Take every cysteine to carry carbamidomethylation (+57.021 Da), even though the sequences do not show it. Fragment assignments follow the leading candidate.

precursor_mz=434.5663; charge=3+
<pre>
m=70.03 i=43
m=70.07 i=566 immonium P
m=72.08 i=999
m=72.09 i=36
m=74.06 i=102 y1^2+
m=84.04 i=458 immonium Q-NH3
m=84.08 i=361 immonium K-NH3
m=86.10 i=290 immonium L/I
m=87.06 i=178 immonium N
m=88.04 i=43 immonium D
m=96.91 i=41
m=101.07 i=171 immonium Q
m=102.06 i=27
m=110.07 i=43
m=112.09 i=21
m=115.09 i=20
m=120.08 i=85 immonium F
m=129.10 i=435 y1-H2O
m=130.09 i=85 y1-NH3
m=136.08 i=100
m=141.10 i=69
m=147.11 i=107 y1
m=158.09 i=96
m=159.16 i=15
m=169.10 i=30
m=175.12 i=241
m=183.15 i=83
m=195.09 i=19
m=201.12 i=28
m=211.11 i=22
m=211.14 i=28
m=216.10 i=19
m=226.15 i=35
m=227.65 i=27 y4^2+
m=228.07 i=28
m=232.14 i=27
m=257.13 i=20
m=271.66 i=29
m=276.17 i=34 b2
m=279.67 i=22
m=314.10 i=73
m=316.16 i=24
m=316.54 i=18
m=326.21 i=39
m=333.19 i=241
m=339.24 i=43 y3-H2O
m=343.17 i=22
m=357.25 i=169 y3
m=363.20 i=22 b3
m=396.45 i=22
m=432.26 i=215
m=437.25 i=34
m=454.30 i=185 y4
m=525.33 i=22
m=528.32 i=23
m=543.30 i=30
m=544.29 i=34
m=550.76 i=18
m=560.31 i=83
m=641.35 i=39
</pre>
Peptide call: KFSGQDNAPPLK 90%
PTMs: none
Calculated mass: 1300.6776 Da
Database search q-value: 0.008
Measured neutral mass: 1300.677 Da

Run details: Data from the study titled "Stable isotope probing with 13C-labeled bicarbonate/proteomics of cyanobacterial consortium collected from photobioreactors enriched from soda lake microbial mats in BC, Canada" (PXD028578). Stable isotope probing with 13C-bicarbonate combined with metaproteomics was used to follow carbon transfer from the cyanobacterium Candidatus Phormidium alkaliphilum to heterotrophic members of an alkaliphilic soda-lake consortium. Cultures from a stirred photobioreactor received 2% 13C bicarbonate under a 16:8 h light:dark cycle. Samples were taken initially and at the end of each day and night over two days. Recorded for this sample: organism: cyanobacterial consortium (Candidatus Phormidium alkaliphilum with heterotrophic bacteria); material: cell pellet; treatment: 13C-bicarbonate (2% 13C); setting: stirred photobioreactor, 16:8 h light:dark. Proteins were cut into peptides with trypsin. Recorded with HCD fragmentation (instrument: Q Exactive).